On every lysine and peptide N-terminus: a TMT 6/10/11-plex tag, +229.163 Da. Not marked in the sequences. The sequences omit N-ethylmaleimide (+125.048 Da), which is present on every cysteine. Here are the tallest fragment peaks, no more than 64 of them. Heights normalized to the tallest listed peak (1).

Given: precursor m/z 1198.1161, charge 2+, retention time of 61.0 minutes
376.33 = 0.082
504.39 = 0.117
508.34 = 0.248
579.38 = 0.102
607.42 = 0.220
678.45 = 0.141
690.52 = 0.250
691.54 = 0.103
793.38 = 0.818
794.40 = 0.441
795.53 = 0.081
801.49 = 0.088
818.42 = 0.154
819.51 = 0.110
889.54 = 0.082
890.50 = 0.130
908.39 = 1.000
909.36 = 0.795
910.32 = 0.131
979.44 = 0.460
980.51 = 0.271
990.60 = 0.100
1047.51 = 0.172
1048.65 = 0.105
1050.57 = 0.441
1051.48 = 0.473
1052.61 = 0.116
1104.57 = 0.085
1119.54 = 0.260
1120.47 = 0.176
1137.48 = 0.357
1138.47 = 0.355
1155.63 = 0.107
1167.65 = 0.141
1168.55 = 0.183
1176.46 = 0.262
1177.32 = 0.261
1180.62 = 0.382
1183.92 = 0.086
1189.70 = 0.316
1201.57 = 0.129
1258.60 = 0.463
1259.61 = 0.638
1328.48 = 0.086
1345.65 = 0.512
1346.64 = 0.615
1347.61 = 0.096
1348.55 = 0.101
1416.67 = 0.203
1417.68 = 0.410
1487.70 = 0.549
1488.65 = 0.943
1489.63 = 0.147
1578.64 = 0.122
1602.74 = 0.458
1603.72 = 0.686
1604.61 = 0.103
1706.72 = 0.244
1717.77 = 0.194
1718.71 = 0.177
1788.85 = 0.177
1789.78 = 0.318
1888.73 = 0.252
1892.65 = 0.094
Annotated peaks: 376.33 [y1], 504.39 [y2], 690.52 [y3], 818.42 [y4], 889.54 [y5], 990.60 [y6], 1047.51 [y7], 1104.57 [y8], 1201.57 [y9], 1258.60 [y10], 1345.65 [y11], 1416.67 [y12], 1487.70 [y13], 1602.74 [y14], 1717.77 [y15], 1788.85 [y16], 508.34 [b2], 607.42 [b3], 678.45 [b4], 793.38 [b5], 908.39 [b6], 979.44 [b7], 1050.57 [b8], 1137.48 [b9], 1348.55 [b12], 801.49 [y4-NH3], 890.50 [b6-H2O], 1119.54 [b9-H2O], 1176.46 [b10-H2O], 1488.65 [b14-H2O], 579.38 [a3], 691.54 [y3 isotope], 794.40 [b5 isotope], 980.51 [b7 isotope], 1048.65 [y7 isotope], 1120.47 [b9-H2O isotope], 1489.63 [b14-H2O isotope], 1718.71 [y15 isotope]
Hits:
* FMVADDAASGPGGTAQWQK: confident, 99%
Modified residues: only the fixed ones
Theoretical neutral mass: 2394.2044 Da
Error: +5.5 ppm
Bonds covered: 17 of 18
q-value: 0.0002
Source protein: SH2B adapter protein 2 (Sh2b2, Q9JID9)
Taxon: Mus musculus
Residues whose order the peaks leave open: F1-M2

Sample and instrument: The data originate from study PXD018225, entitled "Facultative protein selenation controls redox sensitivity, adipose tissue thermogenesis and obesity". The sample originates from Mus musculus. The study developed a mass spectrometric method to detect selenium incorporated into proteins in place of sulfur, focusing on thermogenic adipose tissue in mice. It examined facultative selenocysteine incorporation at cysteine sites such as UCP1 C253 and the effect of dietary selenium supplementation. Digest: trypsin. Recorded with CID fragmentation (instrument: LTQ Orbitrap Velos). The fragment scans are low resolution (about ±0.5 m/z).